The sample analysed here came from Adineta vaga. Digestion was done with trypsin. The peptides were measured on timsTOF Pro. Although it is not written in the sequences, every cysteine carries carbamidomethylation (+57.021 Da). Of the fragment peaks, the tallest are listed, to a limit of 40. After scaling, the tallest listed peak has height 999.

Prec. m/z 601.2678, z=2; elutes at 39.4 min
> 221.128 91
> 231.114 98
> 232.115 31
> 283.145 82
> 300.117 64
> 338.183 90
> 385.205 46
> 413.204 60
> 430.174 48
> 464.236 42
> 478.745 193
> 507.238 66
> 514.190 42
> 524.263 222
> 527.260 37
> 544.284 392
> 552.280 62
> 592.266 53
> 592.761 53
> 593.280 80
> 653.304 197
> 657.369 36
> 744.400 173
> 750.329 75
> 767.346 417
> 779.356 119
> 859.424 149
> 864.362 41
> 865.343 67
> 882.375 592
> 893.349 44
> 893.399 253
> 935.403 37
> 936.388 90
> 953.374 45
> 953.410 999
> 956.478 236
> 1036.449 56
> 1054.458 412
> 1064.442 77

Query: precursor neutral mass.
Using (m/z − 1.00728) × 2, the mass is 1200.521 Da.

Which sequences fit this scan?
FTADNEWYR
Conf.: firm

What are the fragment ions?
a2	221.128
b2-H2O	231.114
y2	338.183
internal-NEW	430.174
y3-NH3	507.238
y3	524.263
precursor-H2O++	592.266
y4	653.304
y5	767.346
y6-NH3	865.343
y6	882.375
y7-H2O	935.403
y7-NH3	936.388
y7	953.410
y8-H2O	1036.449
y8	1054.458

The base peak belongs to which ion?
m/z 953.410: y7, the last 7 residues (ADNEWYR), charge 1+.